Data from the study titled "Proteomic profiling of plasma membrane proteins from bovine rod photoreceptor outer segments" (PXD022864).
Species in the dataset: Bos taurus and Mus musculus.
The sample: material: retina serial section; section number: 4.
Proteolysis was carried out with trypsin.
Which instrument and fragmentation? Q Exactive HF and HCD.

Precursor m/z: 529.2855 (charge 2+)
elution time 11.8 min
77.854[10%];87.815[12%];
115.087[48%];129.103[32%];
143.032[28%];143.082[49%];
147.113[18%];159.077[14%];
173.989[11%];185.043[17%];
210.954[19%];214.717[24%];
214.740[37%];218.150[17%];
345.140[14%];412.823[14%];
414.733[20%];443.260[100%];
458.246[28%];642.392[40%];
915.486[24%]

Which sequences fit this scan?
AASGEAKPQAK, 99%

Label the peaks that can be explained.
- y4, 443.260
- b2, 143.082
- a2, 115.087
- y6, 642.392
- y1-H2O, 129.103
- y9++, 458.246
- y9, 915.486
- y8++, 414.733
- y1, 147.113
- y2, 218.150
- internal-AS, 159.077
- internal-ASGE, 345.140

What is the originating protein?
Histone H1.2 (H1-2, P15864, Mus musculus), residues 111 to 121.